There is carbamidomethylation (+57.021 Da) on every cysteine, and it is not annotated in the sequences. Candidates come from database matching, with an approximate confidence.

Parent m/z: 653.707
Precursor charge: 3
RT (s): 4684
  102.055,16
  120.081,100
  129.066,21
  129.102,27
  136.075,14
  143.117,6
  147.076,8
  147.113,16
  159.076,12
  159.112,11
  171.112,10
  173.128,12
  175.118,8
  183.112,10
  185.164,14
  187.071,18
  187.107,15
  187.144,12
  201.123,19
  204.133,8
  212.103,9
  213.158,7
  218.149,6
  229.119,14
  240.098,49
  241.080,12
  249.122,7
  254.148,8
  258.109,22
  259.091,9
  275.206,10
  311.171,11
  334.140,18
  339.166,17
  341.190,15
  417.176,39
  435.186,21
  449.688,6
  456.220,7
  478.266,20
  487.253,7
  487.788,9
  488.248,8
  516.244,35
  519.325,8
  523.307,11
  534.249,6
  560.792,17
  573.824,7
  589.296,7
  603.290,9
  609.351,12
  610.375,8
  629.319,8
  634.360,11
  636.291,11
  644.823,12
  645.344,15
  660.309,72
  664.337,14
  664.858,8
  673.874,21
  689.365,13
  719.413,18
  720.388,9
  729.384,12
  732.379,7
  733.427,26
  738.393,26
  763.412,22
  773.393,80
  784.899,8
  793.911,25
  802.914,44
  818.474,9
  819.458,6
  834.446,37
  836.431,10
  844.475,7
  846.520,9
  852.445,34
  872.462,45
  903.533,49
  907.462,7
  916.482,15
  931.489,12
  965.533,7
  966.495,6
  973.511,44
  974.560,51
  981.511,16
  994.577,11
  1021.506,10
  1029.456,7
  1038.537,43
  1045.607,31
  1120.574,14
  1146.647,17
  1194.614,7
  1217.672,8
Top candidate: LSAPIKGNGGVFVLQPYAK - fairly confident
Molecular formula: C92H147N23O24
Monoisotopic mass: 1958.0989 Da
Share of listed intensity explained: 16%
Bonds covered: 8 of 18
Fragment matches: {"y1": 147.113, "y2": 218.149, "y4": 478.266, "y6": 719.413, "y7": 818.474, "y8": 965.533, "y16^2": 844.475, "b2": 201.123, "b11": 994.577, "y1-H2O": 129.102, "y5-NH3": 589.296, "b2-H2O": 183.112, "b3-H2O": 254.148, "a2": 173.128, "imm(F)": 120.081, "imm(Y)": 136.075}
Apparently also in the isolation window: DAFTVLGFDHGK (2+), giving b2 187.071, y2 204.133, b3 334.140, y3 341.190, b4 435.186, y4 456.220, y5 603.290, y6 660.309, y7 773.393, y8 872.462, y9 973.511, y10 1120.574

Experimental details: The digesting enzyme was trypsin. Instrument = Orbitrap Exploris 480; fragmentation = HCD.